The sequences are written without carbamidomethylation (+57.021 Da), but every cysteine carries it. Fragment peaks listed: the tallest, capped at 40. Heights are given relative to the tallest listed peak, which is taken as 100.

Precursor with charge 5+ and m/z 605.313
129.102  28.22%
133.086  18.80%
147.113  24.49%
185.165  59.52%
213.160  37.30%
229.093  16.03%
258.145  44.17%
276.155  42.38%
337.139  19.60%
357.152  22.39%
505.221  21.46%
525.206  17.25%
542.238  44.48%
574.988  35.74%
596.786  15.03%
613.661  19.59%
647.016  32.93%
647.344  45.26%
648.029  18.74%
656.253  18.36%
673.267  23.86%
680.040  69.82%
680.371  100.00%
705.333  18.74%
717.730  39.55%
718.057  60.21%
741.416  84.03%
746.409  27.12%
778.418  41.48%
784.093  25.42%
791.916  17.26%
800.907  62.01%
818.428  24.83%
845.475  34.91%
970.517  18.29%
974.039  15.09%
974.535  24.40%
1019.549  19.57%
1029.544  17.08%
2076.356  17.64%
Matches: {"NNQANMQALVTDLREKIHQISLGGDEK": 0.99}
PTMs: none; Molecular formula: C126H212N40O44S; Bonds covered: 15 of 26; Source protein: Propionyl CoA carboxylase beta subunit (lpg1827, Q5ZUH1); Position in protein: 17-43; Measured neutral mass: 3021.529 Da; Residues the ladder does not order: A4-N5, T11-D12, L13-I17, H18-Q19, S21-L22, G23-D25
Interpreted peaks: y1-18 129.10; y1 147.11; LV-28 internal 185.17; LV internal 213.16; b2 229.09; y2-18 258.15; y2 276.16; b3 357.15; y5 505.22; b5-17 525.21; b5 542.24; y15^3+ 574.99; y17^3+ 647.02; b17^3+ 647.34; b6-17 656.25; b6 673.27; y18^3+ 680.04; y18^3+ M+1 680.37; y7 705.33; y19^3+ 717.73; y20^3+ 741.42; y21^3+ 784.09; y8 818.43; b17^2+ 970.52; y18^2+ 1019.55

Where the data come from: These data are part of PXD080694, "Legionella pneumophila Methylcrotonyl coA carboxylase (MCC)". Species listed for the study: Legionella pneumophila subsp. pneumophila and Legionella pneumophila subsp. pneumophila str. Philadelphia 1. The sample: strain: Philadelphia 1 (ATCC 33152); extract: StrepXT affinity purification, SDS-PAGE gel band. Digestion protease: trypsin. Instrument | Orbitrap Exploris 240.